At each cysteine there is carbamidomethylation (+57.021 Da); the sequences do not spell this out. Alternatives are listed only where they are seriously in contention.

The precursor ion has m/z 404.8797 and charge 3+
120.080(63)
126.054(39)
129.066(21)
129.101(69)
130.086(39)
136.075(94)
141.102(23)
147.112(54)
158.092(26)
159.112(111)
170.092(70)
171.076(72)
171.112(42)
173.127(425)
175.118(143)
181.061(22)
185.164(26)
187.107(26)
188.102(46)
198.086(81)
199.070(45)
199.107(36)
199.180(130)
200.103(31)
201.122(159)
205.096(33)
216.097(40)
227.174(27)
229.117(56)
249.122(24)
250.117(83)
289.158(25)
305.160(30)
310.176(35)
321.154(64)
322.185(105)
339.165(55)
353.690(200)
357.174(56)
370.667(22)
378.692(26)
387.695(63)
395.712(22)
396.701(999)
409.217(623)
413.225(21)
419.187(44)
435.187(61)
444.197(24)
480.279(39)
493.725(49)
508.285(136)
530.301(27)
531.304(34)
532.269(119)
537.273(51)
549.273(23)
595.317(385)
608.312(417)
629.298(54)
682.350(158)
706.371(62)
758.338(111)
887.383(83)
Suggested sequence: LIVEESEHTR, 90%
PTMs: none
Precursor mass error: +2.2 ppm
Share of listed intensity explained: 12%
Cleavages seen: 6 of 9
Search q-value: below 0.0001
Protein: Protein kinase domain-containing protein (mtk-1, Q960A2)
Residues: 208-217
Assignments: 158.092 = y1-NH3 | 175.118 = y1 | 199.180 = a2 | 227.174 = b2 | 370.667 = y6-H2O++ | 413.225 = y3 | 435.187 = y7-H2O++ | 444.197 = y7++ | 493.725 = y8++ | 629.298 = y5 | 758.338 = y6 | 887.383 = y7

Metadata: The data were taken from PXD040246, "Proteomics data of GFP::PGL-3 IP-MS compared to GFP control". Sampled organism(s): Caenorhabditis elegans. Experimental condition: material: embryos; treatment: heat stress (26 °C); extract: GFP-Trap immunoprecipitation. The protease here was trypsin. Spectra were acquired by HCD fragmentation; the instrument was Orbitrap Exploris 480.